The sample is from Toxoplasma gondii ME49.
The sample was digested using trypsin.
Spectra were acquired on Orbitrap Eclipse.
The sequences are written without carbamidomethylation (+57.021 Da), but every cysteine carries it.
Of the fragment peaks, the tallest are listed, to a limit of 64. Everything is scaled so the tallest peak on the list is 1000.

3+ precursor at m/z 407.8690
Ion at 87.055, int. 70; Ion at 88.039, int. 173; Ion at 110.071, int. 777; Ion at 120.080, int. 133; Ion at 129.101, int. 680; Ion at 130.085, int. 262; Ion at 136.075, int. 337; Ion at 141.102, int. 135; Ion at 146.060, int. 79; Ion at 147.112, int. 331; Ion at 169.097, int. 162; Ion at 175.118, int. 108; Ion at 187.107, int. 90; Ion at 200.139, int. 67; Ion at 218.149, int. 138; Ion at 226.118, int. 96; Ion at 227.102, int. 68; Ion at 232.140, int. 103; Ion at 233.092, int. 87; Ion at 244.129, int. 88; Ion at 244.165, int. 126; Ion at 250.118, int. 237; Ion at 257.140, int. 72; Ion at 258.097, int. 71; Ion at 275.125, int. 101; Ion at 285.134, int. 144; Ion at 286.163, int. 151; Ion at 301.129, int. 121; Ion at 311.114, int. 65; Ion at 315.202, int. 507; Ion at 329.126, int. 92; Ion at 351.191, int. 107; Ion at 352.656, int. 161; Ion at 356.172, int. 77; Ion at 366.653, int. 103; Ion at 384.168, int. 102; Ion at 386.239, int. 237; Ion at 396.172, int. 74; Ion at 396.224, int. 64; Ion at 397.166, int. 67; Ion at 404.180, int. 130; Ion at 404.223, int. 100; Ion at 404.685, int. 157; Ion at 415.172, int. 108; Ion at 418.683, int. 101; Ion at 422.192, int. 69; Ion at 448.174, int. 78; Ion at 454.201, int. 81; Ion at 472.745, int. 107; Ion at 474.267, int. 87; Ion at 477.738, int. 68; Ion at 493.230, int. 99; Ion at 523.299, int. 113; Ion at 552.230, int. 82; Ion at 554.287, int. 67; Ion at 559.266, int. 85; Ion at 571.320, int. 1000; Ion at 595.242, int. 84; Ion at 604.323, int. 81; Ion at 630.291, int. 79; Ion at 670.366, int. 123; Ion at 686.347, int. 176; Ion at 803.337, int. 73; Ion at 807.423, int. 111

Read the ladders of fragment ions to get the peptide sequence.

The precursor appears at m/z 407.8690 with charge 3+; its neutral mass is 1220.585 Da.

We read the y series from the C-terminus, starting from water plus a proton (19.018):
y1 147.112: +128.094 = K
y2 218.149: +71.037 = A
y3 315.202: +97.053 = P
y4 386.239: +71.037 = A
y5 523.299: +137.060 = H
y6 670.366: +147.067 = F
y7 807.423: +137.057 = H
Delta (MH+ - last y): 414.17 = an open gap

b series, N-terminal end first, starting from the mass of a proton (1.007):
b? 415.172: +414.165 = an open gap
b? 552.230: +137.058 = H

From these steps alone: [gap 414.165]HFHAPAK.

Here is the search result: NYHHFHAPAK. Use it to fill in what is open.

Gap 414.165 -> NYH (414.165)
Its calculated mass is 1220.584 Da, and the precursor gives 1220.585.

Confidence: high, 99%
Peak annotations:
y1 147.112
y2 218.149
y3 315.202
y4 386.239
y5 523.299
y6 670.366
y7 807.423
y8++ 472.745
b3 415.172
b4 552.230
b6++ 418.683
b7++ 454.201
y1-H2O 129.101
y1-NH3 130.085
y2-H2O 200.139
b3-H2O 397.166
a1 87.055
a2 250.118
internal AP-CO 141.102
internal AP 169.097
internal HF-CO 257.140
internal HH 275.125
internal HF 285.134
internal YH 301.129
internal FHA 356.172
internal HHF 422.192
internal HFHA 493.230
H immonium 110.071
F immonium 120.080
Y immonium 136.075